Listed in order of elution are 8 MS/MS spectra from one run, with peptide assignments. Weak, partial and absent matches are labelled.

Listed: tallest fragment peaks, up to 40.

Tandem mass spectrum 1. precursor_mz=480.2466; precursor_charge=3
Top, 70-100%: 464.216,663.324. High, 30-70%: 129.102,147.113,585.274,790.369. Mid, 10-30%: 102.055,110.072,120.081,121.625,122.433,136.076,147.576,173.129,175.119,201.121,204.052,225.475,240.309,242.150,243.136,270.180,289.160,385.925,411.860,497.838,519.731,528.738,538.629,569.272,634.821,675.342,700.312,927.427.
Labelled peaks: y1+ +R 175.119, y3+ +GG 289.160, y6+ +EEK 675.342, y7+ +D 790.369, y8+ +H 927.427, y8++ 464.216, y9++ +E 528.738, y10++ +L 585.274, y11++ +V 634.821, y12++ +G 663.324, b3+ +IGV 270.180, y9-H2O++ 519.731, internal-LE 243.136, imm(E) 102.055, imm(H) 110.072
Possible sequences:
1. IGVLEHDEEKGGR, 99%

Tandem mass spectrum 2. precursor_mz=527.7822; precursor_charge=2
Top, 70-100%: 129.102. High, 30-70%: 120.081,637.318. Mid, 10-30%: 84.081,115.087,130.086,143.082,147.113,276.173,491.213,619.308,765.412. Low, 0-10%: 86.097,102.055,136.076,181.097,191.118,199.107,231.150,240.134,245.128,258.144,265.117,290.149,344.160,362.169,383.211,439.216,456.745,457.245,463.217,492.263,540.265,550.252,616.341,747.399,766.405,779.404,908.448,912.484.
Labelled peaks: y1+ +K 147.113, y3+ +YE 439.216, y4+ +T 540.265, y5+ +P 637.318, y6+ +K 765.412, y6++ 383.211, y7+ +F 912.484, y7++ 456.745, y8++ +A 492.263, b2+ +AA 143.082, b3+ +F 290.149, b6+ +KPT 616.341, b7+ +Y 779.404, b8+ +E 908.448, y1-H2O+ 129.102, y1-NH3+ 130.086, y2-H2O+ 258.144, y5-H2O+ 619.308, y6-H2O+ 747.399, a2+ 115.087, internal-PT-H2O 181.097, internal-PT 199.107, internal-TY 265.117, internal-FK 276.173, internal-PTY-H2O 344.160, internal-PTY 362.169, internal-PTYE 491.213, imm(K-NH3) 84.081, imm(E) 102.055, imm(F) 120.081, imm(Y) 136.076
Possible sequences:
1. AAFKPTYEK, 99%

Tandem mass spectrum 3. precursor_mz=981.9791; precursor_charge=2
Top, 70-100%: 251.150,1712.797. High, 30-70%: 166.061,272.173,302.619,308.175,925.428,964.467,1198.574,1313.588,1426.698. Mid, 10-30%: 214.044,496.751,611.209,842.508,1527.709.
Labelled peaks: y10+ 1198.574, y11+ +D 1313.588, y12+ +I 1426.698, y13+ +T 1527.709, y15+ +GQ 1712.797, y16++ +H 925.428, b2+ +IH 251.150, b3+ +G 308.175
Possible sequences:
1. IHGQTIDTNSETLNYTR, 90%

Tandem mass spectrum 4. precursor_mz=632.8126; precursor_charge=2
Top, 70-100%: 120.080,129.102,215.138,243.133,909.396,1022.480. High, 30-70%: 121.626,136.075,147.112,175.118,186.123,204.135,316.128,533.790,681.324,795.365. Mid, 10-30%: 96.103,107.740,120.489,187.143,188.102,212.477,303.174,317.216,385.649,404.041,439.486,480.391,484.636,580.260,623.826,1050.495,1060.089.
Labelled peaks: y1+ +R 175.118, y5+ 681.324, y6+ +N 795.365, y7+ +N 909.396, y8+ +I 1022.480, b2+ +IE 243.133, a2+ 215.138, imm(F) 120.080
Possible sequences:
1. IEINNTFEER, 99%

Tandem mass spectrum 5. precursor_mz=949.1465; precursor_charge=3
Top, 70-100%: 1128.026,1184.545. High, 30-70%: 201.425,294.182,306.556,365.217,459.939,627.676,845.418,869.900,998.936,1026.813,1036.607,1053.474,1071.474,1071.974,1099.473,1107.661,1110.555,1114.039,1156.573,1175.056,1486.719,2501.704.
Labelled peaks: y2+ +FK 294.182, y3+ +A 365.217, y10+ 1036.607, y11+ +A 1107.661, y17++ 845.418, b10+ 1156.573, b14+ 1486.719, b16++ +HD 869.900, b21++ 1071.474, b22++ +L 1128.026, b23++ +L 1184.545, b21++ iso1 1071.974
Possible sequences:
1. KIQQELETADAGSDHDASTSGLLLAFK, 90%

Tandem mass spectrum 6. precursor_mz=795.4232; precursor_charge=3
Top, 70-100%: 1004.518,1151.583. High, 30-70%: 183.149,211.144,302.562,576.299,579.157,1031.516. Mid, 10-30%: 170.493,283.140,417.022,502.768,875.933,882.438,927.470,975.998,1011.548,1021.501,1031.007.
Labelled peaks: y9+ 1004.518, y9++ 502.768, y10+ +F 1151.583, y10++ 576.299, y16++ 875.933, y18++ +YF 1031.007, b2+ +IP 211.144, b9+ 1021.501, a2+ 183.149, y18++ iso1 1031.516
Possible sequences:
1. IPIYFSQGDLVFPTDHKGPPR, 90%

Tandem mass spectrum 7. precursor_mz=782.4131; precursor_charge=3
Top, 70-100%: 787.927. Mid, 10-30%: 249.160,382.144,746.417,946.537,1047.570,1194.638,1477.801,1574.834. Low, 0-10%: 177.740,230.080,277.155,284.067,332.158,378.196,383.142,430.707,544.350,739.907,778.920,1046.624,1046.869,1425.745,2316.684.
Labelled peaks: y4+ 544.350, y6+ +SD 746.417, y8+ +TV 946.537, y9+ +T 1047.570, y10+ +F 1194.638, y13+ +PSV 1477.801, y14+ +P 1574.834, y14++ 787.927, b2+ +IY 277.155, y14-H2O++ 778.920, a2+ 249.160, internal-YM(ox)A 382.144
Possible sequences:
1. IYYM(ox)ALPPSVFTTVSDQLKR, 90%

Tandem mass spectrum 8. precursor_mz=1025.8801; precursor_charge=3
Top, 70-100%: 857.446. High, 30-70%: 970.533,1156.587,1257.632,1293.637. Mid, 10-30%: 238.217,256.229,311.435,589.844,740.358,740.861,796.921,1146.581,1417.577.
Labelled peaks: y7+ 857.446, y8+ +I 970.533, y10+ +GE 1156.587, y11+ +T 1257.632, b12+ 1146.581, b13+ +F 1293.637
Possible sequences:
1. APGGQEPLPEGLFWLLLTGEIPTEQQVR, 60%

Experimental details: organism=Aspergillus brasiliensis CBS 101740. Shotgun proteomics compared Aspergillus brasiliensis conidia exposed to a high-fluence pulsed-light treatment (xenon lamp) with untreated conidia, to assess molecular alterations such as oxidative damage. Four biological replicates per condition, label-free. Recorded for this sample: strain: CBS 101740; material: conidia; treatment: pulsed light; dose: 1.24 J/cm2. Digestion was done with trypsin. The measurements were made on Q Exactive HF.